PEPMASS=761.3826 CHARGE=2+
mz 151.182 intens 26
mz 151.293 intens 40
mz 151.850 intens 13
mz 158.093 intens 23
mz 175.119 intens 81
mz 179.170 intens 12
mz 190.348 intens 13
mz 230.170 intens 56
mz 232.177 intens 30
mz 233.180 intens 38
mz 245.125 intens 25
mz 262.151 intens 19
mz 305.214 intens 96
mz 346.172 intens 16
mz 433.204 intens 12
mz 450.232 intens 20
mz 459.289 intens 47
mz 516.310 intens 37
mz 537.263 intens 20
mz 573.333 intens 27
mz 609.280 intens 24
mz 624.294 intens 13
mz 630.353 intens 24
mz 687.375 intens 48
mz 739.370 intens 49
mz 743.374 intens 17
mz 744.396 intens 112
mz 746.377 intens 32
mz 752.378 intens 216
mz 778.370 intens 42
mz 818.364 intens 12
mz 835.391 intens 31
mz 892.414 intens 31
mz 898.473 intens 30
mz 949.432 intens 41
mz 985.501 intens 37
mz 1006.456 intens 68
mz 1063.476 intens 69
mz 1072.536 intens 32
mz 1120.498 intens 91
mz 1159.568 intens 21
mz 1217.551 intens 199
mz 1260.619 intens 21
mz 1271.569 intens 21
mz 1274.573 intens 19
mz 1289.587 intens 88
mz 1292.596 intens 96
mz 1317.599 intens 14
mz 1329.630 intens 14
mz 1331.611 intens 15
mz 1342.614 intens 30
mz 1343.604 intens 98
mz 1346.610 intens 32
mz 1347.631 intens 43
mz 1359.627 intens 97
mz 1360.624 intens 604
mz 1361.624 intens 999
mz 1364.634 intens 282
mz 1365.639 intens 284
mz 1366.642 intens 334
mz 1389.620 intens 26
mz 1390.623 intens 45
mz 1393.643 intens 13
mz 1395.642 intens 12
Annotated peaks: {"parent-H2O^2+": 752.378, "b7": 744.396, "whole tag": 305.214, "y14": 1120.498, "y1": 175.119, "y13": 1063.476, "y12": 1006.456, "b6": 687.375, "b2": 459.289, "y8": 778.370, "y11": 949.432, "b10": 985.501, "b3": 516.310, "b11": 1072.536, "y9": 835.391, "y10": 892.414, "b9": 898.473, "b4": 573.333, "y2-NH3": 245.125, "b5": 630.353, "y1-NH3": 158.093, "b12": 1159.568, "b13": 1260.619, "y4": 450.232, "y5": 537.263, "y2": 262.151, "y3-NH3": 346.172, "b14-H2O": 1329.630, "y6": 624.294, "y9-NH3": 818.364, "y4-NH3": 433.204}
Putative peptide: [+304.2071]-PGGGGGGPGSSSTSR
Conf.: 99%
Alternatives: none in contention
Calculated monoisotopic mass: 1520.7504 Da
Explained intensity: 27%
Cleavages seen: 13 of 14
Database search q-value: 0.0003
Protein: Inositol 1,4,5-trisphosphate-gated calcium channel ITPR1 (Itpr1, P11881)
Location: 1772-1786
Residues whose order the peaks leave open: P8-G9

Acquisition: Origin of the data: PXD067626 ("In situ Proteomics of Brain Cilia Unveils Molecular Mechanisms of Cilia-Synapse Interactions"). The sample comes from Mus musculus. Conditions of this sample: extract: streptavidin-enriched biotinylated proteins; fraction: fraction 5. Enzymatic digestion was performed using trypsin. Frag. method: HCD.